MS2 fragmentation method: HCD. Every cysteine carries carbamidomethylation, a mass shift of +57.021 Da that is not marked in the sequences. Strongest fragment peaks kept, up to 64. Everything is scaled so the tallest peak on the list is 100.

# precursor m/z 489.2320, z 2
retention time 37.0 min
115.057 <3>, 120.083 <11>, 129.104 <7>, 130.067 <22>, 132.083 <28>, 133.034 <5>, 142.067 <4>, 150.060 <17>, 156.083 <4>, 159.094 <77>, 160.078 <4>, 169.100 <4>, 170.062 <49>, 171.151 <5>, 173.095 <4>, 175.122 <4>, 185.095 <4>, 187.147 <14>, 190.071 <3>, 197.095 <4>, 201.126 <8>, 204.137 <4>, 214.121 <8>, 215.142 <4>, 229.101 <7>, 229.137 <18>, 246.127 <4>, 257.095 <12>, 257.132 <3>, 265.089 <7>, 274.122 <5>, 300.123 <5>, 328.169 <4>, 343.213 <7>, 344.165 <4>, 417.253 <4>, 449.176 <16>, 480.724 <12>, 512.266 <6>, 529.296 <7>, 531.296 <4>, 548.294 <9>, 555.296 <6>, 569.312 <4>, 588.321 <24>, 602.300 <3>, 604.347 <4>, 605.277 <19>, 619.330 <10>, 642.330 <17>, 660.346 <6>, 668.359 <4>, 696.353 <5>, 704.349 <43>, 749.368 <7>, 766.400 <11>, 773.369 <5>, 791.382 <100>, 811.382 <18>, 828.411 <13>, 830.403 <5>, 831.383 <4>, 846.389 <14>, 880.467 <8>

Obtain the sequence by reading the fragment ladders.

Precursor m/z 489.2320, charge 2+, neutral mass 976.449 Da.

y ions, from the C-terminus, starting at water plus a proton (19.018):
y1 150.060: +131.042 = M
y2 265.089: +115.029 = D
y4 449.176: +184.087 = tentatively P + S, order unknown
y5 605.277: +156.101 = R
y6 704.349: +99.072 = V
y7 791.382: +87.033 = S
Remaining mass between the last y ion and MH+: 186.07 = W

b ladder, read from the N-terminal end, beginning with a proton (1.007):
b2 274.122: +273.115 = tentatively C(+57.02) + L/I, or S + W, order unknown
b4 529.296: +255.174 = tentatively R + V, order unknown
b(n) 828.411: +299.115 = an open gap
Between the last b ion and the whole peptide (MH+ - H2O): 131.04 = M

What the steps support is WSVR<184.087>DM; they leave the rest open.

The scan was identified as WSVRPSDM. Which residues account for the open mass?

Gap 184.087 -> PS (184.085)
Total: 976.444 Da calculated, 976.449 Da from the precursor.

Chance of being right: 0.99
Identified fragments:
ion	m/z
y7+	791.382
W immonium	159.094
y6+	704.349
y5+	605.277
b7-NH3+	811.382
y1+	150.060
y4+	449.176
b7+	828.411
p-NH3++	480.724
y2+	265.089
int(SVR)	343.213
b4+	529.296
b4-NH3+	512.266
int(PSD)	300.123
y7-H2O+	773.369
b6-NH3+	696.353
b2+	274.122
int(PS)	185.095
y6-NH3++	344.165
a2+	246.127